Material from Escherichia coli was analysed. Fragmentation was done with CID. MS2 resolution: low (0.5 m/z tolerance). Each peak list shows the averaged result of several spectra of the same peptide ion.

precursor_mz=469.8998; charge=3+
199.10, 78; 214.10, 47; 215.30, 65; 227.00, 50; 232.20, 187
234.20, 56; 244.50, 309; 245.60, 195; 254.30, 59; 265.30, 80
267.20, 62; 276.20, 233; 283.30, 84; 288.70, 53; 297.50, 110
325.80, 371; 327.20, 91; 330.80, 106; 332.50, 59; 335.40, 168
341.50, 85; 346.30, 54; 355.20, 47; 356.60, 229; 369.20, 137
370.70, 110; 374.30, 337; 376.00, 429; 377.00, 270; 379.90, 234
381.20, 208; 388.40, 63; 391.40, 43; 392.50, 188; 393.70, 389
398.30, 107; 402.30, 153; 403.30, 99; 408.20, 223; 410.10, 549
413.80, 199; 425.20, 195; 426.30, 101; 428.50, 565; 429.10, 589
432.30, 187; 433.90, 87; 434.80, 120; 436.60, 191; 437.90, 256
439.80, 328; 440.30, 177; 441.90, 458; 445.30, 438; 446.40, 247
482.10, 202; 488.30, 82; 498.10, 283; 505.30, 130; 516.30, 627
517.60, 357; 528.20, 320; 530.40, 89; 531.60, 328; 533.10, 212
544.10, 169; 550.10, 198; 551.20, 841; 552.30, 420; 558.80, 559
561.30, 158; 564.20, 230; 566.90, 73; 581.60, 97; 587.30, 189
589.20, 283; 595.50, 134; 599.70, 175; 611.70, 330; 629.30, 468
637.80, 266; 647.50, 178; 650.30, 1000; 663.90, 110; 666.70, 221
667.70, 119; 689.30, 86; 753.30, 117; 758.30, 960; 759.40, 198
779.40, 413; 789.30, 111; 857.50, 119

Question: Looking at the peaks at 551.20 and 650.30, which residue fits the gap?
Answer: Between the peaks lies a gap of 99.10, matching valine (V), for which the residue mass is 99.07.

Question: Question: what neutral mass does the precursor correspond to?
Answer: Multiplying (m/z − 1.00728) by 3 gives a neutral mass of 1406.678 Da.

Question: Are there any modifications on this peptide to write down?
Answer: The answer is no.

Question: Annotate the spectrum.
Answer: 234.20: y2 +SK, 551.20: y5 +SET, 650.30: y6 +V, 325.80: y6(2+), 779.40: y7 +E, 611.70: y11(2+), 516.30: b5, 629.30: b6 +L, 758.30: b7 +E, 379.90: b7(2+), 857.50: b8 +V, 429.10: b8(2+), 528.20: b10-18(2+), 759.40: b7 M+1

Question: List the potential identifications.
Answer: {"DADTLLEVSETSK": "99%"}

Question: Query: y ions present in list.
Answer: y2, y5, y6, y7 and y11.

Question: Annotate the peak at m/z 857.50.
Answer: m/z 857.50: b8, the first 8 residues (DADTLLEV), charge 1+.

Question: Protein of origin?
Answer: Pantothenate synthetase (panC, P31663), residues 247 to 259.